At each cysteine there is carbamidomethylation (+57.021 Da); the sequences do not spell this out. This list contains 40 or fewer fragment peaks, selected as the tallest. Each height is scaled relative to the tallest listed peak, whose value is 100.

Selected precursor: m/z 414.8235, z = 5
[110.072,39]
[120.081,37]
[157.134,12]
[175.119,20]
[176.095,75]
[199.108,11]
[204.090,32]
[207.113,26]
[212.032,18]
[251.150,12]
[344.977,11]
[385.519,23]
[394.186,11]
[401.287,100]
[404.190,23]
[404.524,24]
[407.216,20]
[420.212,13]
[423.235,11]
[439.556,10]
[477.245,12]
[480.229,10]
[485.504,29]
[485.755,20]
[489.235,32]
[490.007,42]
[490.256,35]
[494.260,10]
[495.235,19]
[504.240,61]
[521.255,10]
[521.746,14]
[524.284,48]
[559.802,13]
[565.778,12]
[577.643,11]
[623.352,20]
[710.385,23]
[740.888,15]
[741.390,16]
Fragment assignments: y1 +R = 175.12, y3 +TF = 423.24, y4 +T = 524.28, y5 +V = 623.35, y6 +S = 710.39, y10^2 = 559.80, y13^2 +PHQ = 740.89, y13^3 = 494.26, y15^3 +HL = 577.64, b4 = 477.25, H immonium = 110.07, F immonium = 120.08, y13^2 iso1 = 741.39
Candidate: IPEHLPHQIASHSVTTFR - 0.99
PTMs: none
Molecular formula: C93H144N28O26
Calculated monoisotopic mass: 2069.0807 Da
Mass error: +0.2 ppm
Intensity explained: 28%
Stretches of unproven order: I1-E3, P6-Q8, I9-H12, T16-F17

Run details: Sampled organism(s): Homo sapiens. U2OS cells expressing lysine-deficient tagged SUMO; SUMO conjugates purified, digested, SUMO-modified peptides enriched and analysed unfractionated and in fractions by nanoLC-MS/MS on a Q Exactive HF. Sample details: strain: U2OS; material: cells; method: Q Exactive HF; fraction: F6. The proteins were cleaved with trypsin. Fragmentation was carried out by HCD.